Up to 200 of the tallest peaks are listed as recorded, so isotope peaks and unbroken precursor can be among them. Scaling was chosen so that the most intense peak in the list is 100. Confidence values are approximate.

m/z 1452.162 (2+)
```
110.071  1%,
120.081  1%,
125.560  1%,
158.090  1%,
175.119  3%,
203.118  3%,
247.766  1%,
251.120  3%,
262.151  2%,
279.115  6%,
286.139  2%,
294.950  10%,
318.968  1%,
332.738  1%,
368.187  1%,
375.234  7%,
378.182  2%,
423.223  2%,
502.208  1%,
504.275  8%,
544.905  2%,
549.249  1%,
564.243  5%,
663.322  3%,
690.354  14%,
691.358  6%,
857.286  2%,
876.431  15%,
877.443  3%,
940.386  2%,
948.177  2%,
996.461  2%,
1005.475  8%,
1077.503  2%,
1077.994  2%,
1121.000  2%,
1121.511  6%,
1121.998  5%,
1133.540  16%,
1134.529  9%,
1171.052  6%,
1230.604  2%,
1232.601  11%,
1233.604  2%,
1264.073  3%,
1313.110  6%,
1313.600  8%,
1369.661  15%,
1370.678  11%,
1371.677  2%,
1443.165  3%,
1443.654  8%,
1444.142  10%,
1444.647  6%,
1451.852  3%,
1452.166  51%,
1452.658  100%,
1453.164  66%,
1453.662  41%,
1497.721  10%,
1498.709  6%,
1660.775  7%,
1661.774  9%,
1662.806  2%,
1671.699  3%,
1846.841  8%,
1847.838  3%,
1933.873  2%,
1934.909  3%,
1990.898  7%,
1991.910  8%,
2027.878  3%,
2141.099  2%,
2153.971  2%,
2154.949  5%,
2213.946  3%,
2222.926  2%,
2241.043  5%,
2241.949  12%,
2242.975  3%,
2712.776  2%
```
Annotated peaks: y1 = 175.12 | y2 = 262.15 | y3 = 375.23 | y4 = 504.28 | y5 = 690.35 | y6 = 876.43 | y7 = 1005.48 | y8 = 1133.54 | y9 = 1232.60 | y10 = 1369.66 | y11 = 1497.72 | y12 = 1660.78 | y13 = 1846.84 | y14 = 1933.87 | y15 = 1990.90 | y16 = 2153.97 | y16++ = 1077.50 | y17 = 2241.04 | y17++ = 1121.00 | y21++ = 1313.11 | b2 = 279.12 | b3 = 378.18 | b5 = 564.24 | b6 = 663.32 | b14 = 1671.70 | b17 = 2027.88 | b18 = 2213.95 | y1-NH3 = 158.09 | a2 = 251.12 | parent-H2O++ = 1443.17 | parent-NH3++ = 1443.65 | parent++ = 1452.17 | VGE internal = 286.14 | EWW internal = 502.21 | imm(H) = 110.07 | imm(F) = 120.08 | y5 iso1 = 691.36 | y9 iso1 = 1233.60 | parent++ iso1 = 1452.66 | parent++ iso2 = 1453.16 | parent++ iso3 = 1453.66 | y12 iso1 = 1661.77 | y13 iso1 = 1847.84 | y15 iso1 = 1991.91
Suggested sequence: FMVGEVSYGSWYQHVQEWWELSR
Estimated confidence: secure
Modified residues: none; Theoretical neutral mass: 2902.3173 Da; Matched intensity: 77%; Bond coverage: 20 of 22; Taxon: Homo sapiens; Neutral mass: 2902.309 Da; Order not fixed by the main ion series: F1-M2, G4-E5

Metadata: The analysed material came from Homo sapiens. The enzyme used for digestion was trypsin. Fragmentation | HCD.